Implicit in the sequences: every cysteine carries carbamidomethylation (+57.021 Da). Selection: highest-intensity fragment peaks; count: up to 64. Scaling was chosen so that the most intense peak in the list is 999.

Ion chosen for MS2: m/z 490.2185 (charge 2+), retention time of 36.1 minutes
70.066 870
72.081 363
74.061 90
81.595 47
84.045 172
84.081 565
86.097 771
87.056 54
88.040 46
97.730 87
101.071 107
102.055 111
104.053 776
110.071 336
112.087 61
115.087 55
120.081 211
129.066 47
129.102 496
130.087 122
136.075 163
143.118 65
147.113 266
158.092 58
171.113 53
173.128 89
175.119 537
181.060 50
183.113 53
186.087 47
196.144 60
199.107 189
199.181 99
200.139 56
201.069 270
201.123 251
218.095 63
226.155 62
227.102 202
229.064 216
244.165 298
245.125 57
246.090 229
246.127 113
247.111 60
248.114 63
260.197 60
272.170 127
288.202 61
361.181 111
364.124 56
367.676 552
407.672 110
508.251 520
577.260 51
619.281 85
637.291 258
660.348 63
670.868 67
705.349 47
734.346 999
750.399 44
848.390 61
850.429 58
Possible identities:
#1 MNPEFADR (prob. 99%)
Molecular formula: C41H62N12O14S
Theoretical neutral mass: 978.4229 Da
Error: -0.5 ppm
Share of listed intensity explained: 52%
Protein match: ERC protein 2 (Erc2, Q6PH08)
Location: 697-704
Organism: Mus musculus
Annotated peaks: y1 (175.119); y3 (361.181); y4 (508.251); y5 (637.291); y6 (734.346); y6 2+ (367.676); y7 (848.390); b2 (246.090); y1-NH3 (158.092); y5-H2O (619.281); b2-NH3 (229.064); a2 (218.095); internal PE-CO (199.107); internal PE (227.102); immonium P (70.066); immonium E-H2O (84.045); immonium N (87.056); immonium D (88.040); immonium E (102.055); immonium M (104.053); immonium R-NH3 (112.087); immonium F (120.081)

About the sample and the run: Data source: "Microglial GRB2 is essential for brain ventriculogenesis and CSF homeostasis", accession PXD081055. The sample is from Mus musculus. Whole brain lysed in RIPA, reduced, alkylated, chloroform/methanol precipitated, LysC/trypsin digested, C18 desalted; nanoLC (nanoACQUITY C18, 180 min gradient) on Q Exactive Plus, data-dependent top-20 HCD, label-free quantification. Sample conditions: material: whole brain; genotype: microglia-specific Grb2 knockout (Cx3cr1-Cre Grb2 fl/fl); health: hydrocephalus. Digestion was done with trypsin. Peptides were fragmented with HCD and the spectra were recorded on Q Exactive Plus.